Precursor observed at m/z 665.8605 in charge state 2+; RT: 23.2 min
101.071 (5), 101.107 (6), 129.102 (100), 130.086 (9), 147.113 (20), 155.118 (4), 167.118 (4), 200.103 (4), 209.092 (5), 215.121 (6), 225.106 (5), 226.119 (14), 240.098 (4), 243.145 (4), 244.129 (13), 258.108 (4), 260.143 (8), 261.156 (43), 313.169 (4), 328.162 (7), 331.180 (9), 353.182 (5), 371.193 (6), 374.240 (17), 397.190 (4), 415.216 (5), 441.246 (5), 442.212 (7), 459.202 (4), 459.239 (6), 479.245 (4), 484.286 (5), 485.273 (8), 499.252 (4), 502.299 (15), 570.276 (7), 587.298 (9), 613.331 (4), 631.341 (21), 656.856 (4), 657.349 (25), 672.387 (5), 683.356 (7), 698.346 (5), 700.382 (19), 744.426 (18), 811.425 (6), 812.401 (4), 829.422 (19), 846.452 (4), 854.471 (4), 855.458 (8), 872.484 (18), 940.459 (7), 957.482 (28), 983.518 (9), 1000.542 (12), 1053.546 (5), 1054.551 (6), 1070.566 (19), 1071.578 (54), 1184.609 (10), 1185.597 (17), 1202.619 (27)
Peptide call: KMAQQIEQLNK, 99%
Modified residues: none | Calculated monoisotopic mass: 1329.7075 Da | Cleavages seen: 10 of 10 | Order taken from the database: none
Peak identities: 147.113 [y1] | 261.156 [y2] | 374.240 [y3] | 502.299 [y4] | 631.341 [y5] | 744.426 [y6] | 872.484 [y7] | 1000.542 [y8] | 1071.578 [y9] | 1202.619 [y10] | 260.143 [b2] | 331.180 [b3] | 459.239 [b4] | 587.298 [b5] | 700.382 [b6] | 829.422 [b7] | 415.216 [b7++] | 957.482 [b8] | 479.245 [b8++] | 1070.566 [b9] | 1184.609 [b10] | 129.102 [y1-H2O] | 130.086 [y1-NH3] | 243.145 [y2-H2O] | 244.129 [y2-NH3] | 484.286 [y4-H2O] | 485.273 [y4-NH3] | 613.331 [y5-H2O] | 854.471 [y7-H2O] | 855.458 [y7-NH3] | 983.518 [y8-NH3] | 1054.551 [y9-NH3] | 1185.597 [y10-NH3] | 313.169 [b3-H2O] | 442.212 [b4-NH3] | 570.276 [b5-NH3] | 683.356 [b6-NH3] | 812.401 [b7-NH3] | 940.459 [b8-NH3] | 1053.546 [b9-NH3] | 101.107 [a1] | 672.387 [a6] | 656.856 [prec-H2O++] | 657.349 [prec-NH3++] | 200.103 [int. AQ] | 240.098 [int. EQ-H2O] | 258.108 [int. EQ] | 328.162 [int. AQQ] | 353.182 [int. QIE-H2O] | 371.193 [int. QIE] | 441.246 [int. AQQI] | 459.202 [int. MAQQ] | 499.252 [int. QQIE] | 101.071 [immonium Q]

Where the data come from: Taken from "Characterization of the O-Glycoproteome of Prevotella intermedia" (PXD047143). The sample originates from Prevotella intermedia ATCC 25611 = DSM 20706. Sample conditions: strain: ATCC 25611. Proteins were digested with trypsin. The spectra were recorded on Orbitrap Fusion Lumos.